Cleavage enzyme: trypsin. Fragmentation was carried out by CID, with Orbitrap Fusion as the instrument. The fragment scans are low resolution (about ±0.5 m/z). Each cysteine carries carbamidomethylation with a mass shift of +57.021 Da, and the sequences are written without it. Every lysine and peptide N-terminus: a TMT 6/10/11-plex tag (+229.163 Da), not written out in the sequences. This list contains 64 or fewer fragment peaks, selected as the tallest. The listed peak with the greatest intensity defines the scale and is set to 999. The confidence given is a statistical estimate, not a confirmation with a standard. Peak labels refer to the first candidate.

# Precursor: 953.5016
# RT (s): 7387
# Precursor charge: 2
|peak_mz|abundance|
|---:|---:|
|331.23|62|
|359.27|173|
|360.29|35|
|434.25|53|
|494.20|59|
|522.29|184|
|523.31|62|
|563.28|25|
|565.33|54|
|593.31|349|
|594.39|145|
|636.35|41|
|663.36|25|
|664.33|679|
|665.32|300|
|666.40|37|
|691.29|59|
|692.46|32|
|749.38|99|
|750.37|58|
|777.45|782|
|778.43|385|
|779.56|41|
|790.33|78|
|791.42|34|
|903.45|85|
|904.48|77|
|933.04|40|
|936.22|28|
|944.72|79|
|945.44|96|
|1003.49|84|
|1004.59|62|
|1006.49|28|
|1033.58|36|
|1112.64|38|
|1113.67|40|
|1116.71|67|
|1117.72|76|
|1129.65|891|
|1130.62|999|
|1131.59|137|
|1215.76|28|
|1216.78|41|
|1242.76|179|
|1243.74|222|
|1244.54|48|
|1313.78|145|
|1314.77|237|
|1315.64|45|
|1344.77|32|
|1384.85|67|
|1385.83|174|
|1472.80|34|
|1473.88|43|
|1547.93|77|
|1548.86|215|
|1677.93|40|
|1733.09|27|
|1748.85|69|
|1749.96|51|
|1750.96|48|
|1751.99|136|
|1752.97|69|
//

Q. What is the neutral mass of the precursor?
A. A neutral mass of 1904.989 Da follows from (m/z − 1.00728) × 2.

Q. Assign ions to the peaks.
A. y3 +QMR = 434.25 | y4 +E = 563.28 | y5 +Q = 691.29 | y6 +V = 790.33 | y7 +I = 903.45 | y9 +PE = 1129.65 | y10 +L = 1242.76 | y11 +A = 1313.78 | y12 +A = 1384.85 | y13 +Y = 1547.93 | b1 +E = 359.27 | b2 +Y = 522.29 | b3 +A = 593.31 | b4 +A = 664.33 | b5 +L = 777.45 | b7 +PE = 1003.49 | b8 +I = 1116.71 | b9 +V = 1215.76 | b11 +QE = 1472.80 | y9-NH3 = 1112.64 | a1 = 331.23 | a2 = 494.20 | a4 = 636.35 | a5 = 749.38 | parent-H2O^2+ = 944.72 | parent-NH3^2+ = 945.44 | b1 isotope = 360.29 | b2 isotope = 523.31 | b3 isotope = 594.39 | b4 isotope = 665.32 | y5 isotope = 692.46 | b5 isotope = 778.43 | y6 isotope = 791.42 | b7 isotope = 1004.59

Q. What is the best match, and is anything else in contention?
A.
1) EYAALPEIVQEQMR - confident, 99%

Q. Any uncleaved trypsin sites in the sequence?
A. No, none.